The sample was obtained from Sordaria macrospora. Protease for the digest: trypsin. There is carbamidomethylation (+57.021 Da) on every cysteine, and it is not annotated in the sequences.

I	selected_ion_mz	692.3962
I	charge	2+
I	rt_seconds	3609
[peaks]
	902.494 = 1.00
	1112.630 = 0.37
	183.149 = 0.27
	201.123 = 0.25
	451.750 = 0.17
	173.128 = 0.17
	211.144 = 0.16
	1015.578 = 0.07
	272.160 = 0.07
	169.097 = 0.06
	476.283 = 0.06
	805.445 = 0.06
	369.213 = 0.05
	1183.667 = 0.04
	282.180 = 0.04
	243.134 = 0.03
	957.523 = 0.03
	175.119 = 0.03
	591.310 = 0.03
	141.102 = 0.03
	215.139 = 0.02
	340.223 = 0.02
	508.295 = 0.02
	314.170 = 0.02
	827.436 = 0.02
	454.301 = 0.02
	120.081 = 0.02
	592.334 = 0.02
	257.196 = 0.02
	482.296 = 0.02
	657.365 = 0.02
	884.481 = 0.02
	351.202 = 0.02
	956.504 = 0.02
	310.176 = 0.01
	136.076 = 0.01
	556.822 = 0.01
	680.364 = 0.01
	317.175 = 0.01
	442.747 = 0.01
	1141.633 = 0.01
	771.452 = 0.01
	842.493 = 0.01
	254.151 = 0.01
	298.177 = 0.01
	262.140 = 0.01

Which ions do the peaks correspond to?
ion	m/z
y1 +R	175.12
y4 +TVT	476.28
y5 +D	591.31
y7 +IT	805.45
y8 +P	902.49
y8^2	451.75
y9 +L	1015.58
y9^2	508.30
y10 +P	1112.63
y10^2	556.82
y11 +A	1183.67
y11^2	592.33
b2 +SL	201.12
b3 +A	272.16
b4 +P	369.21
b5 +L	482.30
y8-H2O	884.48
y8-H2O^2	442.75
b3-H2O	254.15
b4-H2O	351.20
a2	173.13
a5	454.30
internal-AP-CO	141.10
internal-AP	169.10
internal-PL-CO	183.15
internal-PL	211.14
internal-IT	215.14
internal-LAP	282.18

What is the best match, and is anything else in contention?
SLAPLPITDTVTR (high)

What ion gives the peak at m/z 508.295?
The annotation at m/z 508.295 is y9^2, which stands for the last 9 residues (LPITDTVTR), charge 2+.

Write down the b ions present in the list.
b2, b3, b4 and b5.